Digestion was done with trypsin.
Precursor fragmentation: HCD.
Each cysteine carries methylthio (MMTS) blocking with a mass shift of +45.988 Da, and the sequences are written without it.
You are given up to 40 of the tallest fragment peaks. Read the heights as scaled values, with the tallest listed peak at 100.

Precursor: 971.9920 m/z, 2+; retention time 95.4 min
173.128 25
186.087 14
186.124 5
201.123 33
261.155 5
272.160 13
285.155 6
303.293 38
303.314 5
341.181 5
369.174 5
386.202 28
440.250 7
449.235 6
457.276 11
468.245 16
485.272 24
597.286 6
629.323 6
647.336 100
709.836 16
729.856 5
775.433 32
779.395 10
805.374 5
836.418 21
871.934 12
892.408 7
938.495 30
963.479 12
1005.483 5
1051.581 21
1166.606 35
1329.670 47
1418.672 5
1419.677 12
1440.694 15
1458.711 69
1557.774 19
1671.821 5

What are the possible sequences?
SLANVEYDIYKPTSTNK 0.99

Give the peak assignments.
261.16 (y2); 449.24 (y4); 647.34 (y6); 775.43 (y7); 938.50 (y8); 1051.58 (y9); 1166.61 (y10); 1329.67 (y11); 1458.71 (y12); 729.86 (y12^2+); 1557.77 (y13); 779.40 (y13^2+); 1671.82 (y14); 836.42 (y14^2+); 871.93 (y15^2+); 201.12 (b2); 272.16 (b3); 386.20 (b4); 485.27 (b5); 892.41 (b8); 1005.48 (b9); 629.32 (y6-18); 1440.69 (y12-18); 369.17 (b4-17); 468.25 (b5-17); 597.29 (b6-17); 173.13 (a2); 457.28 (a5); 963.48 (parent-17^2+); 186.09 (internal AN); 285.16 (internal ANV)

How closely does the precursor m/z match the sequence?
Error in ppm: +0.6 (calculated m/z 971.9915).

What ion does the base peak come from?
The ion y6 gives the peak at m/z 647.336; it corresponds to the last 6 residues (PTSTNK), charge 1+.

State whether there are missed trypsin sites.
No site was missed.